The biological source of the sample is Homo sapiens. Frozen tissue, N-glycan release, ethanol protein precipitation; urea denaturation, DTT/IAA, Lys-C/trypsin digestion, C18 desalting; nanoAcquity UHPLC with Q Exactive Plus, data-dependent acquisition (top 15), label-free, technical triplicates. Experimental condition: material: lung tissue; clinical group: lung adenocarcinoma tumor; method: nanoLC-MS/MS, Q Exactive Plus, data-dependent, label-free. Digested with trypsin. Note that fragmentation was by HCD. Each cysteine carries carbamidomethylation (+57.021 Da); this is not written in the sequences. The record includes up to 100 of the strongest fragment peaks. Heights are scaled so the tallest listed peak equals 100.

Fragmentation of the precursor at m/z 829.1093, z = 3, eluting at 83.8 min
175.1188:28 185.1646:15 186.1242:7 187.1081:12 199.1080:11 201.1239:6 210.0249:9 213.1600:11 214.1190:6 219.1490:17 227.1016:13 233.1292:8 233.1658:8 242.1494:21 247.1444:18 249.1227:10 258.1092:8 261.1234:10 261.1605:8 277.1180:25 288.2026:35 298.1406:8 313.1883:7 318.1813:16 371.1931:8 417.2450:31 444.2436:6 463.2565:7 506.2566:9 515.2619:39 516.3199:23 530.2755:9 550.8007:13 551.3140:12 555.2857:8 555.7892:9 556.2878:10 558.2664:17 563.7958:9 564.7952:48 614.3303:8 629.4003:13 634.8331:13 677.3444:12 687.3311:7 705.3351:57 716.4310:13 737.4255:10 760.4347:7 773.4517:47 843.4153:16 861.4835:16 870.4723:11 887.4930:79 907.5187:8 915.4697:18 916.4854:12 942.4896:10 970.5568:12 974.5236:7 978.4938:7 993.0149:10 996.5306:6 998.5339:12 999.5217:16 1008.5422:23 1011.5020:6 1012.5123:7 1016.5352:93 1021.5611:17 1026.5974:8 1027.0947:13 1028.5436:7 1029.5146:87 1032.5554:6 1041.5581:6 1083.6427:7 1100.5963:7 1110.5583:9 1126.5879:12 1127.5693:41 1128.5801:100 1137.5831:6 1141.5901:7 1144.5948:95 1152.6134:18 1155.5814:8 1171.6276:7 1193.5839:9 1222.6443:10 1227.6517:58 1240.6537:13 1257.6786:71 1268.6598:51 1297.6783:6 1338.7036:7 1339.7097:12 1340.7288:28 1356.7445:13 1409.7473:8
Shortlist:
1) SVYAHFPINVVIQENGSLVEIR selected as M+1	probable, 90%
PTMs: none
Calculated monoisotopic mass: 2483.3173 Da
Explained intensity: 67%
Measured neutral mass: 2484.306 Da (M+1 peak)
Order not fixed by the main ion series: S1-V2, Y3-A4, P7-I8, L18-V19
Annotation: 1128.5801 is b10 | 1144.5948 is y10 | 1016.5352 is y9 | 1029.5146 is b9 | 887.4930 is y8 | 1257.6786 is y11 | 1227.6517 is b11 | 705.3351 is b6 | 564.7952 is b10++ | 773.4517 is y7 | 1127.5693 is y10-NH3 | 515.2619 is b9++ | 288.2026 is y2 | 417.2450 is y3 | 1340.7288 is b12 | 175.1188 is y1 | 242.1494 is int IQ | 915.4697 is b8 | 558.2664 is b5 | 185.1646 is int VI-CO | 629.4003 is y5 | 1356.7445 is y12 | 716.4310 is y6 | 1240.6537 is y11-NH3 | 1339.7097 is y12-NH3 | 998.5339 is y9-H2O | 187.1081 is b2 | 677.3444 is a6 | 1126.5879 is y10-H2O | 213.1600 is int VI | 870.4723 is y8-NH3 | 556.2878 is b10-H2O++ 13C | 555.7892 is b10-H2O++ | 506.2566 is b9-H2O++ | 530.2755 is a5 | 563.7958 is y10-H2O++ | 614.3303 is b11++ | 371.1931 is int IQE | 258.1092 is int QE | 687.3311 is b6-H2O | 186.1242 is int NV-CO | 313.1883 is int NVV | 1012.5123 is b9-H2O 13C | 214.1190 is int NV | 1032.5554 is y18++ | 1011.5020 is b9-H2O | 201.1239 is int SL